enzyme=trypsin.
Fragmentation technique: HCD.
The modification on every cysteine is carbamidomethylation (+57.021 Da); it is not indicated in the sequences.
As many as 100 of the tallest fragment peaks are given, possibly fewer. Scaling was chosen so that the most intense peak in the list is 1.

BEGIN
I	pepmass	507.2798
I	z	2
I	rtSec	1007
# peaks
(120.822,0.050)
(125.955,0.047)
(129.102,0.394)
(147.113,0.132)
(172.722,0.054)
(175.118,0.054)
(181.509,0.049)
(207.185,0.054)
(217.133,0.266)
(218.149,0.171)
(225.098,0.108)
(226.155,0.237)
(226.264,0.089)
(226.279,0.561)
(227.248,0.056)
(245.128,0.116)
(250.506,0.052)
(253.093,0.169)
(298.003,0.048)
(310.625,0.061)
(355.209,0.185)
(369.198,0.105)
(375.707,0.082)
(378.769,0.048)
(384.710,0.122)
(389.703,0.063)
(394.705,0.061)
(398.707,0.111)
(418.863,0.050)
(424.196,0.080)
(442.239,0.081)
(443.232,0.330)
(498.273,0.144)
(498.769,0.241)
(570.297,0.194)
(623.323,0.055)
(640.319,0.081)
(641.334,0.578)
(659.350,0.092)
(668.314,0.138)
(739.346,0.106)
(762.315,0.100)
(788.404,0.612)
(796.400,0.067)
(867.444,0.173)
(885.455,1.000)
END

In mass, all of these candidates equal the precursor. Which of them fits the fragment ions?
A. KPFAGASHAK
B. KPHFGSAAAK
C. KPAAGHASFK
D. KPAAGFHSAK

KPFAGASHAK (A). Compare the matched b and y ions: 15 for A, 10 for B, 7 for C and 11 for D.

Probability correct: 99%
Annotation: 129.102 y1-H2O | 147.113 y1 | 217.133 internal PF-CO | 218.149 y2 | 225.098 internal SH | 226.155 b2 | 245.128 internal PF | 355.209 y3 | 389.703 b8-H2O(2+) | 394.705 y8(2+) | 398.707 b8(2+) | 442.239 y4 | 443.232 y9(2+) | 498.273 p-H2O(2+) | 498.769 p-NH3(2+) | 570.297 y6 | 623.323 y7-H2O | 641.334 y7 | 659.350 b7 | 788.404 y8 | 796.400 b8 | 867.444 b9 | 885.455 y9